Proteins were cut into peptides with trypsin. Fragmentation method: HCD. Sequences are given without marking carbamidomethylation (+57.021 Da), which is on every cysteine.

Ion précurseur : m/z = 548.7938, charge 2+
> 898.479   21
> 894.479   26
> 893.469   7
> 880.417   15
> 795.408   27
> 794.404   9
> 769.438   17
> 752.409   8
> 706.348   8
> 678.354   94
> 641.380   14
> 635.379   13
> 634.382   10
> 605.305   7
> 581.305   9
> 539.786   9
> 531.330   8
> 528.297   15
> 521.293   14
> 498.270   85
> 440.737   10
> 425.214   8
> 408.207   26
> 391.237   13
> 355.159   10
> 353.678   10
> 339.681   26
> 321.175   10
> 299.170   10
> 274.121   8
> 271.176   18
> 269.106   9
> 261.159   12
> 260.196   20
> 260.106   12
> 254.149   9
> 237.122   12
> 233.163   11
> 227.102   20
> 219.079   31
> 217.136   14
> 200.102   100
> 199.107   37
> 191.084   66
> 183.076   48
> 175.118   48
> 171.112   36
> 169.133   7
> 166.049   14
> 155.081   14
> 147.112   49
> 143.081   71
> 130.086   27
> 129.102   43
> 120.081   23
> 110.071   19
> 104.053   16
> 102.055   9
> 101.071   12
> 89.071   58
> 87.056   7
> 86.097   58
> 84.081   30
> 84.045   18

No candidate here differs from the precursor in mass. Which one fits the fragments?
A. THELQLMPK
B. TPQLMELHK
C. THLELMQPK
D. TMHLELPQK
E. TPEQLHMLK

E fits best. Ion types: b and y; matched: 2 for A, 4 for B, 2 for C, 2 for D and 11 for E.

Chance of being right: 99%
What each peak is:
678.354	a6
498.270	y8^2+
86.097	imm L/I
147.112	y1
129.102	y1-H2O
199.107	b2
171.112	a2
84.081	imm K-NH3
130.086	y1-NH3
898.479	y7
260.196	y2
110.071	imm H
84.045	imm E-H2O
769.438	y6
104.053	imm M
528.297	y4
641.380	y5
391.237	y3
101.071	imm Q
353.678	b6^2+
355.159	PEQ internal
440.737	y7-H2O^2+
539.786	precursor-H2O^2+
102.055	imm E
752.409	y6-NH3
706.348	b6
605.305	PEQLH internal